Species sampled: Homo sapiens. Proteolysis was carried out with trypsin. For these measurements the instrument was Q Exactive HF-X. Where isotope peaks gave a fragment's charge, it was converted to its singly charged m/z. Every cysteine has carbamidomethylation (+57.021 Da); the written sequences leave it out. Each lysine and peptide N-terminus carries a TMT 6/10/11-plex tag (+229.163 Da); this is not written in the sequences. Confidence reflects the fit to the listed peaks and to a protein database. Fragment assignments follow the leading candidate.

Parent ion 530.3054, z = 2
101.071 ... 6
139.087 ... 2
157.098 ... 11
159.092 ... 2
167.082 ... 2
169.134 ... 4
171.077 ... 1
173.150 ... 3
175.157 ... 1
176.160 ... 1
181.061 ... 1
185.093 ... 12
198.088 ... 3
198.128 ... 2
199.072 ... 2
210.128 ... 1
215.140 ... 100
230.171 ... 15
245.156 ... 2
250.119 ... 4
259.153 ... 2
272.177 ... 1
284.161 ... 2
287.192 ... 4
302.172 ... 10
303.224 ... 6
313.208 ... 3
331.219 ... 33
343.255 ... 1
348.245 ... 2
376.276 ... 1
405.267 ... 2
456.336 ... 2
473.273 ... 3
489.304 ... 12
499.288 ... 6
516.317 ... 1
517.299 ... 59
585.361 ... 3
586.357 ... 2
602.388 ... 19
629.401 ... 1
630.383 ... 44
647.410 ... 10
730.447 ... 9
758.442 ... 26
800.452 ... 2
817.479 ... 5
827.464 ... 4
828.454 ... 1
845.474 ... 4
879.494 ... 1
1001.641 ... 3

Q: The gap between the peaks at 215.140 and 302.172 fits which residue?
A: The gap amounts to 87.032; the matching residue is serine (S) at residue mass 87.032.

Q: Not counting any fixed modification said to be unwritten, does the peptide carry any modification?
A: Nope.

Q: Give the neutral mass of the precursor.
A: Neutral mass: 1058.596 Da; formula: (m/z − 1.00728) × 2.

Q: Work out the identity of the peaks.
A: 215.140 is y2, 517.299 is b2, 630.383 is b3, 331.219 is b1, 758.442 is b4, 602.388 is a3, 230.171 is tag ion, 185.093 is internal SP, 489.304 is a2, 157.098 is internal SP-28, 302.172 is y3, 730.447 is a4, 101.071 is imm(Q), 303.224 is a1, 499.288 is b2-18, 817.479 is a5, 827.464 is b5-18, 845.474 is b5, 284.161 is y3-18, 159.092 is imm(W), 167.082 is internal SP-18, 828.454 is b5-17

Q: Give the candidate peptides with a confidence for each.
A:
  TWLQSPV (confidence 0.95)